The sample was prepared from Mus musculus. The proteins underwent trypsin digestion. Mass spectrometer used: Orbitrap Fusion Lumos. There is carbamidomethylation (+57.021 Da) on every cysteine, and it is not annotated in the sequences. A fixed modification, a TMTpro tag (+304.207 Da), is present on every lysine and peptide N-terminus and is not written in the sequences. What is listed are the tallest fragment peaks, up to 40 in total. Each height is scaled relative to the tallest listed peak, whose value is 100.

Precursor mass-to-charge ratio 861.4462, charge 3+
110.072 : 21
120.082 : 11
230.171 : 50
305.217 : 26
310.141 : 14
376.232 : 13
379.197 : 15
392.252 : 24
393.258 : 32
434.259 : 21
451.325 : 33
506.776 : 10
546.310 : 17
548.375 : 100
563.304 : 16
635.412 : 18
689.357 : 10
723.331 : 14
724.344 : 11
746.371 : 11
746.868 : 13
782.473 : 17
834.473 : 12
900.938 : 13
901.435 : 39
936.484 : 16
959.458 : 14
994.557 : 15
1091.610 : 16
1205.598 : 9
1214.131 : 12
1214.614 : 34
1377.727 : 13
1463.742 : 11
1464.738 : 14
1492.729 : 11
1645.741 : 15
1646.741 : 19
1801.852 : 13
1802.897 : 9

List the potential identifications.
EECPRPMSISPPDFSPK [0.99]

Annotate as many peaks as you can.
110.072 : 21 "none"
120.082 : 11 "immonium F"
230.171 : 50 "none"
305.217 : 26 "tag ion"
310.141 : 14 "int. PPD"
376.232 : 13 "none"
379.197 : 15 "none"
392.252 : 24 "none"
393.258 : 32 "none"
434.259 : 21 "b1"
451.325 : 33 "y1"
506.776 : 10 "none"
546.310 : 17 "y7++"
548.375 : 100 "y2"
563.304 : 16 "b2"
635.412 : 18 "y3"
689.357 : 10 "none"
723.331 : 14 "b3"
724.344 : 11 "none"
746.371 : 11 "b10++"
746.868 : 13 "b10++ isotope"
782.473 : 17 "y4"
834.473 : 12 "none"
900.938 : 13 "b13++"
901.435 : 39 "none"
936.484 : 16 "none"
959.458 : 14 "b5-NH3"
994.557 : 15 "y6"
1091.610 : 16 "y7"
1205.598 : 9 "none"
1214.131 : 12 "none"
1214.614 : 34 "none"
1377.727 : 13 "none"
1463.742 : 11 "none"
1464.738 : 14 "none"
1492.729 : 11 "none"
1645.741 : 15 "none"
1646.741 : 19 "none"
1801.852 : 13 "none"
1802.897 : 9 "none"

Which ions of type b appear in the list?
b1, b2, b3, b10 and b13.

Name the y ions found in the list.
y1, y2, y3, y4, y6 and y7.